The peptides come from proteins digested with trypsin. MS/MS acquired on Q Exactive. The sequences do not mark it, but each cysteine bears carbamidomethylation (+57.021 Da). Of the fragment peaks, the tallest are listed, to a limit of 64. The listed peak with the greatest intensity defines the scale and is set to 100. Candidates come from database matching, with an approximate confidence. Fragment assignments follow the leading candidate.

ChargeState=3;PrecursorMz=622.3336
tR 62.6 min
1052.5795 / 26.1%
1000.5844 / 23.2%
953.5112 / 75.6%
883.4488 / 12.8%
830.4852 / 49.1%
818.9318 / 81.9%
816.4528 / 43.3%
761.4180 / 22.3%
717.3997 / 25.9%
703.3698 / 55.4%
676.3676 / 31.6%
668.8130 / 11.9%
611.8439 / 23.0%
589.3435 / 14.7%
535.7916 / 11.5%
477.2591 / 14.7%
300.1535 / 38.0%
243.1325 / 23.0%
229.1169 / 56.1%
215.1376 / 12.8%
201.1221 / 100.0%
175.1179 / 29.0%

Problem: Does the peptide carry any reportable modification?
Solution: No, none.

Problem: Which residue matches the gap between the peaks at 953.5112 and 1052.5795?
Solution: It works out to 99.0683, which fits valine (V) (residue mass 99.0684).

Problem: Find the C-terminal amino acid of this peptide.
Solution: Arginine (R).

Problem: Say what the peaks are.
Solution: 175.1179 -> y_1 +R; 703.3698 -> y_6; 816.4528 -> y_7 +I; 953.5112 -> y_8 +H; 477.2591 -> y_8++; 1052.5795 -> y_9 +V; 611.8439 -> y_11++ +GL; 676.3676 -> y_12++ +E; 761.4180 -> y_14++ +GI; 818.9318 -> y_15++ +D; 883.4488 -> y_16++ +E; 229.1169 -> b_2 +VE; 201.1221 -> a_2; 215.1376 -> internal-IE-CO; 243.1325 -> internal-IE; 300.1535 -> internal-GIE

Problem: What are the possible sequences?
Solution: VEDGIEGLVHISELAQR - very strong

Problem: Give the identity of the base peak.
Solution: The peak at m/z 201.1221 is a_2: the first 2 residues (VE), charge 1+, minus CO.